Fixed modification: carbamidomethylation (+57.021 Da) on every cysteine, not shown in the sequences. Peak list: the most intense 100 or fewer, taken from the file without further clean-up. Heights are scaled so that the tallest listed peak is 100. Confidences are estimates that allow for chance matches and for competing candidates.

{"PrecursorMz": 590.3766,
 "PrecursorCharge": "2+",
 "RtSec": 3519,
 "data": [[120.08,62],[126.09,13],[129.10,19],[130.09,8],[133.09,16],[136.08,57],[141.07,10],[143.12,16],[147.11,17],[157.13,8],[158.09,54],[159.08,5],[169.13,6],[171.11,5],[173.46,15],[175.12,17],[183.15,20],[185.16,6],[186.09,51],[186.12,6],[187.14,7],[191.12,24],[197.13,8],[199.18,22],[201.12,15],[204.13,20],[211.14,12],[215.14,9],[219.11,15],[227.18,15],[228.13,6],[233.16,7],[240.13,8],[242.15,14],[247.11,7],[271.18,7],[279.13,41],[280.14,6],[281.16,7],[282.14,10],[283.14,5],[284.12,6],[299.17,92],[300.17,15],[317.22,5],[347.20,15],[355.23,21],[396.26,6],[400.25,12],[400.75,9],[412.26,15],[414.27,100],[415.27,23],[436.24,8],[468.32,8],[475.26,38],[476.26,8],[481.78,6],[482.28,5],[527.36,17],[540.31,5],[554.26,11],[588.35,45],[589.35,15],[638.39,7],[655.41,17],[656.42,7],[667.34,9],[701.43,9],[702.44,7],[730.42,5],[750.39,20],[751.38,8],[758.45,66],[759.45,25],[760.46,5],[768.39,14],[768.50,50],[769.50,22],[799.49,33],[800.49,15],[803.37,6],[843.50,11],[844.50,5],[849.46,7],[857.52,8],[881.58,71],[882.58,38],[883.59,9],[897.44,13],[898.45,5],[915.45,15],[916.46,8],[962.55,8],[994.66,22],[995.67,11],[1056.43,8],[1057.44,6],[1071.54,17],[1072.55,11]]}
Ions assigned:
* 129.10 = y1-H2O
* 130.09 = y1-NH3
* 147.11 = y1
* 158.09 = a2
* 186.09 = b2
* 186.12 = y2-H2O
* 204.13 = y2
* 271.18 = a3
* 281.16 = b3-H2O
* 282.14 = b3-NH3
* 299.17 = b3
* 300.17 = b3 M+1
* 317.22 = y3
* 355.23 = int. ILQ
* 396.26 = y4-H2O
* 412.26 = b4
* 414.27 = y4
* 415.27 = y4 M+1
* 468.32 = int. IILQ
* 527.36 = y5
* 638.39 = y6-NH3
* 655.41 = y6
* 656.42 = y6 M+1
* 768.50 = y7
* 769.50 = y7 M+1
* 881.58 = y8
* 882.58 = y8 M+1
* 883.59 = y8 M+2
* 994.66 = y9
* 995.67 = y9 M+1
Sequence: NAIILQLPIGK (high, 99%)
Formula: C55H98N14O14; Explained intensity: 43%; Bonds covered: 9 of 10; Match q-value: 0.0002; Residues whose order the peaks leave open: N1-A2
Probable co-eluting peptide: LTSHDITFVGIIQTAR [z=3] - y1 175.12, b2 215.14, y3 347.20, y4 475.26, b5 554.26, y5 588.35, b6 667.34, y6 701.43, y7 758.45, b7 768.39, y8 857.52, b8 915.45, b10 1071.54

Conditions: Cecal microbial cells incubated anaerobically at 37 °C in 10-fold diluted Gifu medium with 4 g/l inulin or U-13C-inulin; proteins trypsin-digested; label-free DDA LC-MS/MS on Orbitrap Fusion. Protease used: trypsin. The fragmentation method was HCD, and the measurements were made on Orbitrap Fusion.